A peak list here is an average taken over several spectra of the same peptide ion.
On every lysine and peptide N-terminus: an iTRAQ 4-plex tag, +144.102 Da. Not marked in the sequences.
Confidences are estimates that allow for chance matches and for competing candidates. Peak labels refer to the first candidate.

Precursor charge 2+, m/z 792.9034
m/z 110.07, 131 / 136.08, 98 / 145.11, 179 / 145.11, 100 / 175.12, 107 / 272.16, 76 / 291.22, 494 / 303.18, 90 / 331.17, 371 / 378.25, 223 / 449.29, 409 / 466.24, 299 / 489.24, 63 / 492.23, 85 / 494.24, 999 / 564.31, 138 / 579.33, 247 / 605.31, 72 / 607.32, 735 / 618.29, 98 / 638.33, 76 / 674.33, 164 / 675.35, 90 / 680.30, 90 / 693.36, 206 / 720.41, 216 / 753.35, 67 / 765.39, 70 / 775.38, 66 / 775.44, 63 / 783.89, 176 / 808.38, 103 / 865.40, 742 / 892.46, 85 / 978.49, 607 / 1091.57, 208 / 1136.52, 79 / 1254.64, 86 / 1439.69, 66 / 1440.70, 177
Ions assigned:
291.22: y1 +K
378.25: y2 +S
449.29: y3 +A
564.31: y4 +D
693.36: y5 +E
808.38: y6 +D
865.40: y7 +G
978.49: y8 +I
1091.57: y9 +I
1254.64: y10 +Y
331.17: b2 +GE
494.24: b3 +Y
607.32: b4 +I
720.41: b5 +I
892.46: b7 +GD
1136.52: b9 +ED
675.35: y5-18
303.18: a2
466.24: a3
579.33: a4
136.08: Imm-Y
145.11: tag ion
Matches:
1) GEYIIGDEDASK (99%)
Modified residues: only the fixed ones
Molecular formula: C63[13C]6H109N15[15N]2O25
Explained intensity: 79%

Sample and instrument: The sample analysed here came from Plasmodium falciparum. How were the ions fragmented? By HCD.